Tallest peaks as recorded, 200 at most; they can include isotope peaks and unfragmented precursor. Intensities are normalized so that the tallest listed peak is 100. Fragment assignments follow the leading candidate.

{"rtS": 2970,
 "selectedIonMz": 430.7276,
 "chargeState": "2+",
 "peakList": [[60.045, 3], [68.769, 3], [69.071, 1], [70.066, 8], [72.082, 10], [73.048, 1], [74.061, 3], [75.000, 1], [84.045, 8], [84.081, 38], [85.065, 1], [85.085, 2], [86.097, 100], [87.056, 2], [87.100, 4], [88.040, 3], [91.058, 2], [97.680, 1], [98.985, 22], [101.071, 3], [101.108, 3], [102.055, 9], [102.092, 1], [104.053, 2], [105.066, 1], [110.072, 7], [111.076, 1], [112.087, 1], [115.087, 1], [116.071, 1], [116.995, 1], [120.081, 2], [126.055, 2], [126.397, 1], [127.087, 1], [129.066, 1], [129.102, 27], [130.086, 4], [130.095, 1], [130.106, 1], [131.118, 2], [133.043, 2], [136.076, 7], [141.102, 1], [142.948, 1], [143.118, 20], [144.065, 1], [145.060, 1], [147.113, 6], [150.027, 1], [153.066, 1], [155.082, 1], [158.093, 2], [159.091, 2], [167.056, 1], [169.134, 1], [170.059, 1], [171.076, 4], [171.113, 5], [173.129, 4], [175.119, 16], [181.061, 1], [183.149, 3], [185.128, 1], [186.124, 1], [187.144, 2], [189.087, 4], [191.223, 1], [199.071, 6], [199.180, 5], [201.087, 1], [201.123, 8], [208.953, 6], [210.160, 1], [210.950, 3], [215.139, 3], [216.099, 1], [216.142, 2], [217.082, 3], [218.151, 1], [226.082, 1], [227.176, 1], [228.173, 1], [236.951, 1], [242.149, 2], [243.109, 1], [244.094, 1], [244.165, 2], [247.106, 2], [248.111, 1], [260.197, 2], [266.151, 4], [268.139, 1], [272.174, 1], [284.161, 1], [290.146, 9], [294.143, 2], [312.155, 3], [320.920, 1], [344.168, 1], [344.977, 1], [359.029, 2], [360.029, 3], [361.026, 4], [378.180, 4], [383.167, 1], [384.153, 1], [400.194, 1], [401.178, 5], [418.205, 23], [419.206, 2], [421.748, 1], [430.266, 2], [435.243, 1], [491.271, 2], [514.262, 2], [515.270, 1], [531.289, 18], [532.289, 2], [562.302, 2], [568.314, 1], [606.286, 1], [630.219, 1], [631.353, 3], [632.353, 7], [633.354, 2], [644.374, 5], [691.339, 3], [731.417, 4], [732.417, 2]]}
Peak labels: 175.119 y1 +R, 290.146 y2 +D, 418.205 y3 +Q, 531.289 y4 +L, 266.151 y4(2+), 644.374 y5 +L, 217.082 b2 +ES, 158.093 y1-NH3, 400.194 y3-H2O, 401.178 y3-NH3, 514.262 y4-NH3, 199.071 b2-H2O, 312.155 b3-H2O, 102.055 a1, 189.087 a2, 173.129 internal SL-CO, 199.180 internal LL-CO, 201.123 internal SL, 216.099 internal QD-CO, 227.176 internal LL, 242.149 internal LQ, 244.094 internal QD, 60.045 S immonium, 84.045 E-H2O immonium, 86.097 L/I immonium, 88.040 D immonium, 101.071 Q immonium, 112.087 R-NH3 immonium, 87.100 L/I immonium M+1, 419.206 y3 M+1, 515.270 y4-NH3 M+1, 532.289 y4 M+1
What it could be: {"ESLLQDR": 0.99}
PTMs: none | Calculated monoisotopic mass: 859.4399 Da | Precursor error: +0.8 ppm | Bonds covered: 5 of 6 | Protein: Trichohyalin (TCHH, Q07283) | Protein's organism: Homo sapiens | Precursor neutral mass: 859.441 Da | Order not shown by the fragments: E1-S2

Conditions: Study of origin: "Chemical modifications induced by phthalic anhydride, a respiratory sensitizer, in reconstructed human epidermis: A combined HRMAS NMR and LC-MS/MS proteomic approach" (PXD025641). Organism(s): Homo sapiens. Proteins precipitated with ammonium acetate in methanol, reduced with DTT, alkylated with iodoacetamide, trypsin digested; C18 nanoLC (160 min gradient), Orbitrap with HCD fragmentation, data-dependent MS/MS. Experimental condition: material: reconstructed human epidermis; treatment: phthalic anhydride (13C). Proteins were digested with trypsin. Instrument of acquisition: Q Exactive HF.